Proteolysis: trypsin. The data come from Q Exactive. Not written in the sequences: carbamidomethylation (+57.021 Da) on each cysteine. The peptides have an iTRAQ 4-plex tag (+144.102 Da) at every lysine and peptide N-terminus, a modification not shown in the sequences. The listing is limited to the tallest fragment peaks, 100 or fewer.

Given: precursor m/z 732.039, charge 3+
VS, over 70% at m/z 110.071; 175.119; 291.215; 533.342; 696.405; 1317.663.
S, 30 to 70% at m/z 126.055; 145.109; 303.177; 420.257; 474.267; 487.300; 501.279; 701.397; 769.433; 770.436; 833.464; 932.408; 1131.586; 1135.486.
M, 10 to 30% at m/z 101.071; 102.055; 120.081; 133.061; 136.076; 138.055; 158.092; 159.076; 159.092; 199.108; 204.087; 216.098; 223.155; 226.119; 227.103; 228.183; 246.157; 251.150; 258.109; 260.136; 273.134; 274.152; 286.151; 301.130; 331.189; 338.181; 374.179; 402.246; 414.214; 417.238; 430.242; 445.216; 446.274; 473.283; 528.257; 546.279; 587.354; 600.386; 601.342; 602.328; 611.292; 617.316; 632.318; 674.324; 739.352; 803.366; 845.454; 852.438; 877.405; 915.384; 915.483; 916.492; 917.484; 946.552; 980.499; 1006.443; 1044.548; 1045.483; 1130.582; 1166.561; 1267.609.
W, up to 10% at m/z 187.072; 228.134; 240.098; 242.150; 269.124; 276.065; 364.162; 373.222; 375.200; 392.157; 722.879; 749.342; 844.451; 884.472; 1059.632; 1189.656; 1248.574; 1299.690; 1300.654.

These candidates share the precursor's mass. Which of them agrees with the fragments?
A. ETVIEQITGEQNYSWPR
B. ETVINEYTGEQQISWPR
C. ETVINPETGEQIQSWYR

Option C.

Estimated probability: 0.90
Assigned peaks: 101.071 -> Q immonium, 102.055 -> E immonium, 136.076 -> Y immonium, 145.109 -> cleaved tag, 158.092 -> y1-NH3, 159.092 -> W immonium, 175.119 -> y1, 246.157 -> a1, 274.152 -> b1, 338.181 -> y2, 375.200 -> b2, 446.274 -> a3, 474.267 -> b3, 587.354 -> b4, 611.292 -> y4, 701.397 -> b5, 739.352 -> y5, 852.438 -> y6, 980.499 -> y7, 1166.561 -> y9, 1267.609 -> y10